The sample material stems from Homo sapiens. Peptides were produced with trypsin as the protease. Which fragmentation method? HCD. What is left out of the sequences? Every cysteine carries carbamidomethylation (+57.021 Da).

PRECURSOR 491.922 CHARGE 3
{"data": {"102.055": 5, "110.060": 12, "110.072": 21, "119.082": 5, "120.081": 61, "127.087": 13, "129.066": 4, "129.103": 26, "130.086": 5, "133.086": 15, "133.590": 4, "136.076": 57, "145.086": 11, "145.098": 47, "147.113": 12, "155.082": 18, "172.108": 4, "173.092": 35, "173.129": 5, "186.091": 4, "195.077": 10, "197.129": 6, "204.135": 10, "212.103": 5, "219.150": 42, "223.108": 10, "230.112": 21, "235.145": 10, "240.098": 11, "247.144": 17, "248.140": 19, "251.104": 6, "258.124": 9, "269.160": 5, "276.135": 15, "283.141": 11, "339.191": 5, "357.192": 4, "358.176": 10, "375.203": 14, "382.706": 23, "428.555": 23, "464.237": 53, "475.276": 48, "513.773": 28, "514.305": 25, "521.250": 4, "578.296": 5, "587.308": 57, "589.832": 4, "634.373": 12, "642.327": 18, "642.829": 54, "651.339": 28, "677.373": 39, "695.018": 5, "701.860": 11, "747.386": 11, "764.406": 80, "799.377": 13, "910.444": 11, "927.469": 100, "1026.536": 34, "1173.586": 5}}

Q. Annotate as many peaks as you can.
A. {"147.11": "y1+", "514.31": "y5+", "677.37": "y6+", "339.19": "y6++", "764.41": "y7+", "382.71": "y7++", "927.47": "y8+", "464.24": "y8++", "1026.54": "y9+", "513.77": "y9++", "587.31": "y10++", "651.34": "y11++", "701.86": "y12++", "173.09": "b2+", "129.10": "y1-H2O+", "130.09": "y1-NH3+", "747.39": "y7-NH3+", "910.44": "y8-NH3+", "578.30": "y10-H2O++", "642.33": "y11-H2O++", "642.83": "y11-NH3++", "155.08": "b2-H2O+", "283.14": "b3-H2O+", "145.10": "a2+", "212.10": "int. TQ-H2O", "219.15": "int. FV-CO", "223.11": "int. YS-CO", "230.11": "int. TQ", "247.14": "int. FV", "248.14": "int. QF-CO", "251.10": "int. YS", "276.14": "int. QF", "375.20": "int. QFV", "120.08": "immonium F", "136.08": "immonium Y"}

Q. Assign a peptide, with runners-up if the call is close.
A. ATQFVYSYGRGPK
Confidence: near certain
Not ruled out: none

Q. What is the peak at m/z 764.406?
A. m/z 764.406 is assigned as y7+, that is, the last 7 residues (SYGRGPK), charge 1+.